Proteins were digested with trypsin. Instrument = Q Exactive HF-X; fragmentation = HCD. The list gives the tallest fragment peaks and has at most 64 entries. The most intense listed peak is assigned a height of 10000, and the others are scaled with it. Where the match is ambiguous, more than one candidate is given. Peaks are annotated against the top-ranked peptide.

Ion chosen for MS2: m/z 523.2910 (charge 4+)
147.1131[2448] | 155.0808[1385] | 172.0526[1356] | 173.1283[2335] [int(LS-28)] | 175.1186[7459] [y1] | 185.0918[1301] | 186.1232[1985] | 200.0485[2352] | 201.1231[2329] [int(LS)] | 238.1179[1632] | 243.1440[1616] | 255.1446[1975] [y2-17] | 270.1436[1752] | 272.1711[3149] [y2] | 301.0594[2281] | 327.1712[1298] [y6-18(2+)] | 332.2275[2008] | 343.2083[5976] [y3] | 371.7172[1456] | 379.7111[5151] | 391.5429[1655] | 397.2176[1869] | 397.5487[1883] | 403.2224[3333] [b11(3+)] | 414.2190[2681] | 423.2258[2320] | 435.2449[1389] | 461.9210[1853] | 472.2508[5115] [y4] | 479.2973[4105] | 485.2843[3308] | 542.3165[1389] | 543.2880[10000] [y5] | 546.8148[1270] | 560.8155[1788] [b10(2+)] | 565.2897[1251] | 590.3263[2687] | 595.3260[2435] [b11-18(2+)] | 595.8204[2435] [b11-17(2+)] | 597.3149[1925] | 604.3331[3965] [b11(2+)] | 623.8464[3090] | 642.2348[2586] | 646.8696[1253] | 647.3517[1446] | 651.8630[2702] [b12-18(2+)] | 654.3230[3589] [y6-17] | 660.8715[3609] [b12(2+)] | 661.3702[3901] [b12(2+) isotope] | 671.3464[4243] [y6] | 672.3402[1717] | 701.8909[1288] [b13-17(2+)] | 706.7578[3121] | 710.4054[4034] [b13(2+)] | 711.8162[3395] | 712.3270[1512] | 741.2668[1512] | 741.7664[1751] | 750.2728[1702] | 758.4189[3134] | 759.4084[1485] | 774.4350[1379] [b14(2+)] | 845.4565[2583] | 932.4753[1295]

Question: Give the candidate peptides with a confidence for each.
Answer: KDRLALSQAHSLVQAEAPR (confident)